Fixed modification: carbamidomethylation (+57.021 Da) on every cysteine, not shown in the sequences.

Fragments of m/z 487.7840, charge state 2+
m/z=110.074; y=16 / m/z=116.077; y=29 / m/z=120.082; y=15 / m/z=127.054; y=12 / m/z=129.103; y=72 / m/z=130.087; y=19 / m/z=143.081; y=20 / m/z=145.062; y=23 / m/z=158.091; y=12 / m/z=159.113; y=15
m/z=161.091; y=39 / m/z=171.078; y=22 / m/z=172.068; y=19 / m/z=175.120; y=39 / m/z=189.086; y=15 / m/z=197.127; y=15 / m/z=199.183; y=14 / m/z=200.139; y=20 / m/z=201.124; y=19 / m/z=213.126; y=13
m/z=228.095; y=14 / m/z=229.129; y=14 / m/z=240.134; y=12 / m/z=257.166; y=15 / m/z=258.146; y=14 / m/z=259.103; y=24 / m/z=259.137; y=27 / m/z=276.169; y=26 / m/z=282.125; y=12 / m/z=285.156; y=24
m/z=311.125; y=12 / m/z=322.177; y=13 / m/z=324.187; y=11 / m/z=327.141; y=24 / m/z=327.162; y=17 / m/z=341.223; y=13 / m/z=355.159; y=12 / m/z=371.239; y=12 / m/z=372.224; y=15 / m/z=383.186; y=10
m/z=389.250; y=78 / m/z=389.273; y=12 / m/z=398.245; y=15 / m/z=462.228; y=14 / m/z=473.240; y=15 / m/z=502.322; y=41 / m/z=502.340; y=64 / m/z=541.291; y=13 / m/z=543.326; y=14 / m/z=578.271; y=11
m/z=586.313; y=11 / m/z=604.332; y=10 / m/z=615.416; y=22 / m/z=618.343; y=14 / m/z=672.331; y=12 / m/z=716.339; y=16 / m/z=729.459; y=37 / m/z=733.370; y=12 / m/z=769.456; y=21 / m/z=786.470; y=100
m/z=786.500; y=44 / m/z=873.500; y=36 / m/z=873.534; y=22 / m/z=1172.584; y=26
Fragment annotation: 175.120 y1 | 276.169 y2 | 389.250 y3 | 502.340 y4 | 615.416 y5 | 729.459 y6 | 786.470 y7 | 873.500 y8 | 189.086 b2 | 473.240 b5 | 586.313 b6 | 158.091 y1-NH3 | 259.137 y2-NH3 | 371.239 y3-H2O | 372.224 y3-NH3 | 769.456 y7-NH3 | 171.078 b2-H2O | 228.095 b3-H2O | 161.091 a2 | 259.103 int(SGN) | 285.156 int(GNL)
Rank 1: TSGNLIITR 99%
Molecular formula: C41H75N13O14; Intensity explained: 46%; Cleavages seen: 8 of 8; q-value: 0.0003; From protein: Structural maintenance of chromosomes protein 5 (Smc5, Q8CG46); Location: 130-138

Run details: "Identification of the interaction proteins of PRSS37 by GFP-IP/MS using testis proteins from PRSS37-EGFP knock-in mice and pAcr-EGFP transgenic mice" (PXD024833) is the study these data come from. Sample: Mus musculus. Proteolysis was carried out with trypsin. The mass spectrometer used for acquisition was TripleTOF 5600.